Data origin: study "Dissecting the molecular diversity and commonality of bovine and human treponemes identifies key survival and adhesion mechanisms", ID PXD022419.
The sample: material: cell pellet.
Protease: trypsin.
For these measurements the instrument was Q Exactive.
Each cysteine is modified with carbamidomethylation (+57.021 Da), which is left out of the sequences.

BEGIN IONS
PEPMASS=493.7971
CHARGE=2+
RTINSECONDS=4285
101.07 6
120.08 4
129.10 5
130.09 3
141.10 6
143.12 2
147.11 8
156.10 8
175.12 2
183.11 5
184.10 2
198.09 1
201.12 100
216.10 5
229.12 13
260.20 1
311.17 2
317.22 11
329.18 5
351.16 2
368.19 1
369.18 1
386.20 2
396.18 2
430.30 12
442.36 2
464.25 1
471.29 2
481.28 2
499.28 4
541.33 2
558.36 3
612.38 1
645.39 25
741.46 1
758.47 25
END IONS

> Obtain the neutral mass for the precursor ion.
Subtract 1.00728 from the m/z and multiply the result by 2: 985.580 Da.

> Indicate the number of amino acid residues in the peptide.
9 residues.

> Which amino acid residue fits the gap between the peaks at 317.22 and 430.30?
Between the peaks lies a gap of 113.08, matching leucine or isoleucine (L/I), for which the residue mass is 113.08.

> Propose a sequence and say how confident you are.
1. DILNTLAVK, 0.98

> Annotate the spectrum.
a2 201.12; y7 758.47; y6 645.39; b2 229.12; y4 430.30; y3 317.22; y1 147.11; y1-H2O 129.10; int. NT 216.10; int. LNT 329.18; y1-NH3 130.09; int. LNT-H2O 311.17; int. NT-H2O 198.09

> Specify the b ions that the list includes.
b2.